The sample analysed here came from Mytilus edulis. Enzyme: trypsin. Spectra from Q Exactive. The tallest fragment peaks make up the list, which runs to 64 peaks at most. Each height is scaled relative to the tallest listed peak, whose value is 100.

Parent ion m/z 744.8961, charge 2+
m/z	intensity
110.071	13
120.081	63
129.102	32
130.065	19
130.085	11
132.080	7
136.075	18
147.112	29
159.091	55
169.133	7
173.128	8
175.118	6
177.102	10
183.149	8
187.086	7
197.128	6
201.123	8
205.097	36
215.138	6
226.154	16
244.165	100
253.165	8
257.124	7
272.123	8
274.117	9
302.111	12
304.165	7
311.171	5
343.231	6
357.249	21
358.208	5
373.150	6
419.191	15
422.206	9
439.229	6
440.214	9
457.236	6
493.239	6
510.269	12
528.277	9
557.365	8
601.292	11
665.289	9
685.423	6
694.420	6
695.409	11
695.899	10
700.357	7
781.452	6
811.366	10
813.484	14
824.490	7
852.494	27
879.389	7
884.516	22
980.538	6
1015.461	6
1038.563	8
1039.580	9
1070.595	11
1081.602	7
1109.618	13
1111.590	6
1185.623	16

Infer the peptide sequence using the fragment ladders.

A neutral mass of 1487.778 Da follows from the precursor at m/z 744.8961 with charge 2+.

y series, reading in from the C-terminus, initial value water plus a proton (19.018):
y1 147.112: +128.094 = K
y2 244.165: +97.053 = P
y3 357.249: +113.084 = L/I
y5 557.365: +200.116 = a gap that fits L/I + S, or T + V (order open)
y6 685.423: +128.058 = Q
y7 813.484: +128.061 = Q
y8 884.516: +71.032 = A
y9 1070.595: +186.079 = W
y10 1185.623: +115.028 = D
The gap from the last y ion to the whole peptide (MH+) is 303.16, which corresponds to a gap that fits F + R (order open)

For the b series, read from the N-terminus and start from a proton (1.007):
b2 205.097: +204.090 = a gap that fits F + G (order open)
b3 304.165: +99.068 = V
b4 419.191: +115.026 = D

Putting the steps together: <204.090>VDWAQQ<200.116>LPK. This is not a full sequence. L is written for L/I.

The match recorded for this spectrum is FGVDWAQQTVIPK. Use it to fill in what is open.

FG weighs 204.090, for the gap of 204.090.
TV weighs 200.116, for the gap of 200.116.
Peptide mass: 1487.777 Da (calculated).

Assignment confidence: 0.99
Interpreted peaks: 147.112 is y1; 244.165 is y2; 357.249 is y3; 557.365 is y5; 685.423 is y6; 813.484 is y7; 884.516 is y8; 1070.595 is y9; 1185.623 is y10; 205.097 is b2; 304.165 is b3; 419.191 is b4; 129.102 is y1-H2O; 130.085 is y1-NH3; 226.154 is y2-H2O; 187.086 is b2-H2O; 1015.461 is b9-H2O; 177.102 is a2; 173.128 is TV-CO internal; 201.123 is TV internal; 257.124 is QQ internal; 272.123 is GVD internal; 274.117 is DW-CO internal; 302.111 is DW internal; 373.150 is DWA internal; 457.236 is QQTV internal; 120.081 is imm. F; 159.091 is imm. W